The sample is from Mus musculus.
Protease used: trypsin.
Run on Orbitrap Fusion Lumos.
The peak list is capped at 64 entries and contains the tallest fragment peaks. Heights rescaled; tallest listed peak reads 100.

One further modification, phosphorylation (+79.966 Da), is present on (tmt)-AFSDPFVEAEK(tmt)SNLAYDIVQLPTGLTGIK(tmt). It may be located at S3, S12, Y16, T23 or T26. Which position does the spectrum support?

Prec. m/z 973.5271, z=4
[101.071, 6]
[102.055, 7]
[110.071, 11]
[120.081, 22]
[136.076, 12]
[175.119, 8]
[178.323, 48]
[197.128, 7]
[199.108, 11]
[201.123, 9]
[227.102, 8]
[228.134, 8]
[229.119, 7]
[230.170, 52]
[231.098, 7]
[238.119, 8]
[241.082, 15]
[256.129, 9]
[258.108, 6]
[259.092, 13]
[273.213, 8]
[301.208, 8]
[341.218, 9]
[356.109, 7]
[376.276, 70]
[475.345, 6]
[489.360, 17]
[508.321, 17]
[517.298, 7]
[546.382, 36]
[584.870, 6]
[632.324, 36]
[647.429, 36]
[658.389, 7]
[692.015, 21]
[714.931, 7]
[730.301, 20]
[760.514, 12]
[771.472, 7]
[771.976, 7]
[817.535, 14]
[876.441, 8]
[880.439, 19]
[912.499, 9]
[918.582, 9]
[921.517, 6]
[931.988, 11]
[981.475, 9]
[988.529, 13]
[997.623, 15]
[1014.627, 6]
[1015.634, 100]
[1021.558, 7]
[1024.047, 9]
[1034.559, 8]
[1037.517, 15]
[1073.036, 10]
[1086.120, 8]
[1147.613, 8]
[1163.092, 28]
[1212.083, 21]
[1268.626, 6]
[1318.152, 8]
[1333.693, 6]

Site = S3; peptide = (tmt)-AFS(ph)DPFVEAEK(tmt)SNLAYDIVQLPTGLTGIK(tmt). The assignment to S3 agrees with b4 at 730.301 and b11++ at 880.439, while the assignment to S12 does not. ion(s): b4 at 730.301, b11++ at 880.439 and b14++ at 1037.517 | fits: S3 | does not fit: Y16. On the basis of b4 at 730.301, y8 at 1015.634 and b17++ at 1212.083, the site that fits is S3, not T23.

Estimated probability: 99%
Peak annotations:
101.071,immonium Q
102.055,immonium E
120.081,immonium F
136.076,immonium Y
199.108,int. PT
201.123,int. VE-CO
228.134,int. NL
229.119,int. VE
230.170,whole tag
238.119,int. PTG-H2O
256.129,int. PTG
273.213,a1
301.208,b1
341.218,int. IVQ
376.276,y1
489.360,y2
508.321,y8++
517.298,b3-H3PO4
546.382,y3
632.324,b4-H3PO4
647.429,y4
730.301,b4
760.514,y5
817.535,y6
876.441,b6-H3PO4
880.439,b11++
918.582,y7
931.988,b13-H3PO4++
988.529,b14-H3PO4++
997.623,y8-H2O
1015.634,y8
1024.047,b15-H3PO4++
1037.517,b14++
1073.036,b15++
1163.092,b17-H3PO4++
1212.083,b17++
1268.626,b18++
1318.152,b19++